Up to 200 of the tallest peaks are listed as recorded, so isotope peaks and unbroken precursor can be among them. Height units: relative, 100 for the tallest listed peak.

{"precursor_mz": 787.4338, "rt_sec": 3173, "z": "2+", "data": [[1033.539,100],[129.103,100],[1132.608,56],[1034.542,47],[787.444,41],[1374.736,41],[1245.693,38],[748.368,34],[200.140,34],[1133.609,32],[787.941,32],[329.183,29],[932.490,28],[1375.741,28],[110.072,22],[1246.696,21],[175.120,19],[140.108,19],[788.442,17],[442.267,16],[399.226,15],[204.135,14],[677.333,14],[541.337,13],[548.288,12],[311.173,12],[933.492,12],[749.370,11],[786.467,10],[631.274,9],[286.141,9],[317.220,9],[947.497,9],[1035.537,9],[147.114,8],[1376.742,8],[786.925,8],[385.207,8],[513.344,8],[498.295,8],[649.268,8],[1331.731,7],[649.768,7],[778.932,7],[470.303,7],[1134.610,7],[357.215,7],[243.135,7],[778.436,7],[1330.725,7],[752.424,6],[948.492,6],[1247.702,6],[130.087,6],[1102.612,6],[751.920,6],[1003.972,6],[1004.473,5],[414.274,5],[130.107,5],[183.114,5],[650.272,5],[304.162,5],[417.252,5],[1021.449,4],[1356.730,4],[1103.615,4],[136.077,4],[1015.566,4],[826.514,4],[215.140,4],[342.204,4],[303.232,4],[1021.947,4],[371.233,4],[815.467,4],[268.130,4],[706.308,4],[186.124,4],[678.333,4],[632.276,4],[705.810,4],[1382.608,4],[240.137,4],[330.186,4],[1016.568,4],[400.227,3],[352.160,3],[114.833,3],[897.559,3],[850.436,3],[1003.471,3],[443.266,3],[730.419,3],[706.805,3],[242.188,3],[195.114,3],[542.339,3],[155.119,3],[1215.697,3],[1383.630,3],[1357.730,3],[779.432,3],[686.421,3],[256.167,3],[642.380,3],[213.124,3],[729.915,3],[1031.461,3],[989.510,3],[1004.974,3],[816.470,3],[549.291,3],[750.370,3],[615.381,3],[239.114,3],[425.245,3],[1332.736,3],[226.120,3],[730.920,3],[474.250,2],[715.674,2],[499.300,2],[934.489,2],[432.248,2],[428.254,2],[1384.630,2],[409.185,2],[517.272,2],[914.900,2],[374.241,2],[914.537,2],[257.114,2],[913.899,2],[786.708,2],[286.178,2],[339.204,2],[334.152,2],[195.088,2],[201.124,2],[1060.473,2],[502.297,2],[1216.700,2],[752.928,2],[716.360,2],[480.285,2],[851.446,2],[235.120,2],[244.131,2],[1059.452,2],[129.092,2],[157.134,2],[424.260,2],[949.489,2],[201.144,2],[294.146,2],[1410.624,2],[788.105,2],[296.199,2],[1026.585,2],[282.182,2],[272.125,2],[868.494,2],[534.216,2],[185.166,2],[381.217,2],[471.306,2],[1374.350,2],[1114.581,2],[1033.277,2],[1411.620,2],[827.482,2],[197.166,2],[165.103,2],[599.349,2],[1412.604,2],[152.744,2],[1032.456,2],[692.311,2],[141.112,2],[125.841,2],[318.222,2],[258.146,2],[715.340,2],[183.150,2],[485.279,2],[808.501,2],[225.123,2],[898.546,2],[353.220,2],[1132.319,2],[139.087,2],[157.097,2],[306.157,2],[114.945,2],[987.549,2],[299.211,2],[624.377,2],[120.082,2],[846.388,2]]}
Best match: AKELVTK(prop)AEMLER
Probability correct: 90%
Modifications: propionylation on K7
Formula: C68H120N18O22S
Precursor error: -0.9 ppm
Bond coverage: 12 of 12
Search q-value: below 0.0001
Protein: Melanoma-associated antigen 4 (MAGEA4, P43358)
Protein's organism: Homo sapiens
Measured neutral mass: 1572.853 Da
Assignments: 1033.54 y8, 1132.61 y9, 1034.54 y8 isotope, 1374.74 y11, 1245.69 y10, 748.37 y6, 200.14 b2, 1133.61 y9 isotope, 329.18 b3, 932.49 y7, 1375.74 y11 isotope, 1246.70 y10 isotope, 175.12 y1, 442.27 b4, 677.33 y5, 541.34 b5, 548.29 y4, 311.17 b3-H2O, 933.49 y7 isotope, 749.37 y6 isotope, 1035.54 y8 2nd isotope, 1376.74 y11 2nd isotope, 385.21 K(prop)AE internal, 513.34 a5, 778.93 precursor-H2O++ isotope, 470.30 KELV internal, 1134.61 y9 2nd isotope, 357.22 TK(prop)A internal, 243.14 EL internal, 778.44 precursor-H2O++, 752.42 y12++ isotope, 1247.70 y10 2nd isotope, 751.92 y12++, 414.27 a4, 183.11 b2-NH3, 304.16 y2, 417.25 y3, 1356.73 y11-H2O, 826.51 b7, 215.14 EL-CO internal, 342.20 ELV internal, 371.23 KEL internal, 678.33 y5 isotope, 240.14 KE-H2O internal, 330.19 b3 isotope, 542.34 b5 isotope, 1357.73 y11-H2O isotope, 779.43 precursor-H2O++ 2nd isotope, 256.17 K(prop)A internal, 642.38 b6, 549.29 y4 isotope, 750.37 y6 2nd isotope, 425.25 b4-NH3, 934.49 y7 2nd isotope, 517.27 y8++, 286.18 TK(prop) internal, 339.20 TK(prop)A-H2O internal, 201.12 VT internal, 752.93 y12++ 2nd isotope, 424.26 b4-H2O, 201.14 b2 isotope, 1026.59 b9, 471.31 KELV internal isotope, 258.15 KE internal, 808.50 b7-H2O, 225.12 EL-H2O internal, 353.22 KEL-H2O internal, 624.38 b6-H2O

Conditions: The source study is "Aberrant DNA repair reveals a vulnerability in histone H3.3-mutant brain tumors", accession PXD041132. Sample from Homo sapiens. The study asks how pediatric glioma histone H3.3 mutations (K27M, G34R, G34V) affect histone modifications alongside aberrant DNA repair. U2OS cells expressing SNAP-tagged wild-type or mutant H3.3 were extracted, and histone bands were profiled for post-translational modifications by label-free LC-MS/MS, with solvent blanks included. Sample conditions: strain: U2OS; material: cells (histone gel bands from total extract). Digested with trypsin. The instrument was Q Exactive HF, and the fragmentation method was HCD.